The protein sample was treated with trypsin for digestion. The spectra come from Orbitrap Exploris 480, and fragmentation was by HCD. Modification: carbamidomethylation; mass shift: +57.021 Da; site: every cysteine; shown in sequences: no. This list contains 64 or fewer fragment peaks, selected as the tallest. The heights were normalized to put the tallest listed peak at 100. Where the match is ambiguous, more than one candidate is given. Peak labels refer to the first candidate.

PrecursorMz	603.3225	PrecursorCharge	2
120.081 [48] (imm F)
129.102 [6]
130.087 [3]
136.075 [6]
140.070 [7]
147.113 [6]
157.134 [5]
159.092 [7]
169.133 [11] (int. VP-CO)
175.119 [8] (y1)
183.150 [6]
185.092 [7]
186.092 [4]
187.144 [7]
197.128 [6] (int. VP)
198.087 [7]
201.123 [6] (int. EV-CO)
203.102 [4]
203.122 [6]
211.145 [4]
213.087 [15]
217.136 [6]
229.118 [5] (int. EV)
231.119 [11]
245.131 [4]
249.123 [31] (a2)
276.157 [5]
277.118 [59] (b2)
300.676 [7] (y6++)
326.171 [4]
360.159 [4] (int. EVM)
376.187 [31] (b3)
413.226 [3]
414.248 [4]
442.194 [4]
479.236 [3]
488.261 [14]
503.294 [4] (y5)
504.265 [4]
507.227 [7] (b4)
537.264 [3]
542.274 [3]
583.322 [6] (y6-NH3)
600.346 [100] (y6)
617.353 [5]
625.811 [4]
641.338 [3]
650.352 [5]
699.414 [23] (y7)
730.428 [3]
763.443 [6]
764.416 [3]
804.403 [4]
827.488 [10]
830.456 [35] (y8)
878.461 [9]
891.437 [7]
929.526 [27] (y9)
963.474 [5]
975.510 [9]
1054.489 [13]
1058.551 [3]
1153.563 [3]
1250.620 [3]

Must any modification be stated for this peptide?
No, there is none to report.

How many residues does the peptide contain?
Its length is 11 residues.

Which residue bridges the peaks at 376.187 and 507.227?
The spacing comes out at 131.040. That corresponds to methionine (M), residue mass 131.040.

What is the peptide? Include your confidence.
FEVMVPGGTLR, very high, 99%
Likely interfering peptide: GSAIDLPVYSYVEHTR (3+, m/z 602.97): 413.23 y3, 641.34 y5, 804.40 y6, 891.44 y7, 1054.49 y8, 1153.56 y9, 1250.62 y10